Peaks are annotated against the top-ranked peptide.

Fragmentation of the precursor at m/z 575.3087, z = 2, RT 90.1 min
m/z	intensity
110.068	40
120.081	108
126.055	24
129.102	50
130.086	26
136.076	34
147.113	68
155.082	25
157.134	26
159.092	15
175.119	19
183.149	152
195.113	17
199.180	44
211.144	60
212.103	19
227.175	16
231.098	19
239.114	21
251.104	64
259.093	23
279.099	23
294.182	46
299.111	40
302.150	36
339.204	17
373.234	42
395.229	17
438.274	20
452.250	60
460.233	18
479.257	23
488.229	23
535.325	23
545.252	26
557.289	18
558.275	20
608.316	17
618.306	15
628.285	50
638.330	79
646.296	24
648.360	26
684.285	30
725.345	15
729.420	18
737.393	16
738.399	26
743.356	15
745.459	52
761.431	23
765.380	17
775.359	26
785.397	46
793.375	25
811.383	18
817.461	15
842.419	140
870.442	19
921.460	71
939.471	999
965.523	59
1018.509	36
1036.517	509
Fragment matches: 120.08 = immonium F | 129.10 = y1-H2O+ | 130.09 = y1-NH3+ | 147.11 = y1+ | 155.08 = internal PG | 159.09 = immonium W | 183.15 = a2+ | 195.11 = internal PP | 211.14 = b2+ | 294.18 = y2+ | 302.15 = internal PGF | 395.23 = y3+ | 452.25 = y4+ | 488.23 = internal PGFW | 545.25 = internal PGFWG | 638.33 = y5+ | 646.30 = internal PGFWGT | 785.40 = y6+ | 842.42 = y7+ | 921.46 = y8-H2O+ | 939.47 = y8+ | 1018.51 = y9-H2O+ | 1036.52 = y9+
Matches:
1. LPPGFWGTFK	very strong
Mods: none
Chemical formula: C59H80N12O12
Share of listed intensity explained: 71%
Source protein: Cytochrome b-c1 complex subunit 7 (g.12537, A0A1B6EWG2)
Location: 9-18
Order not fixed by the main ion series: none

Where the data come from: Conditions of this sample: organism: Cuerna striata; material: spermatostyles (pooled from several males); extract: SDS-PAGE gel slice, in-gel tryptic digest; fraction: gel slice 2. The protein sample was treated with trypsin for digestion. The instrument used was Orbitrap Fusion Lumos.